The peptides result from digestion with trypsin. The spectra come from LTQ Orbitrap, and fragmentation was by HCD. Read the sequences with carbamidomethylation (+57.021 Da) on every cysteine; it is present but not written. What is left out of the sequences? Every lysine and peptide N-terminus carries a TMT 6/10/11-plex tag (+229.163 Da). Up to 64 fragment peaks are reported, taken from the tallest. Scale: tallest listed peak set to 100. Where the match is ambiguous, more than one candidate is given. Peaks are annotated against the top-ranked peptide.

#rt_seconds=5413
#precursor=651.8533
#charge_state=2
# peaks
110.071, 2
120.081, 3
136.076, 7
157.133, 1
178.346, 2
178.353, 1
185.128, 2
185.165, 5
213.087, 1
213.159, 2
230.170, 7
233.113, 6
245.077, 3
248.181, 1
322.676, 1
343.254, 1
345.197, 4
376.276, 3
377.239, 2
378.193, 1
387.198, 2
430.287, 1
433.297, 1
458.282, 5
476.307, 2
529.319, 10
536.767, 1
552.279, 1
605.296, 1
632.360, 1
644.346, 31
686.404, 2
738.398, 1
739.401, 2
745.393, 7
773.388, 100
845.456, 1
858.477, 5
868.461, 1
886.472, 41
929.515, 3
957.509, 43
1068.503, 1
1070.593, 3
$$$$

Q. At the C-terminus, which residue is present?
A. It is aspartate (D).

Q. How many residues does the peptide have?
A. Residue count: 10.

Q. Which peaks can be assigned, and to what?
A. 157.133 -> int(LA-CO) | 185.128 -> int(LA) | 185.165 -> int(LV-CO) | 213.159 -> int(LV) | 230.170 -> cleaved tag | 233.113 -> y2 | 245.077 -> int(DE) | 345.197 -> b1 | 430.287 -> a2 | 458.282 -> b2 | 529.319 -> b3 | 644.346 -> b4 | 745.393 -> a5 | 773.388 -> b5 | 858.477 -> a6 | 868.461 -> b6-H2O | 886.472 -> b6 | 929.515 -> a7 | 957.509 -> b7 | 1070.593 -> b8

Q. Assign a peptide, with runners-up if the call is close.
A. {"DLADELALVD": "99%"}

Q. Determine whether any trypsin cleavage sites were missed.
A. Count: 0.

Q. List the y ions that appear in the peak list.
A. y2.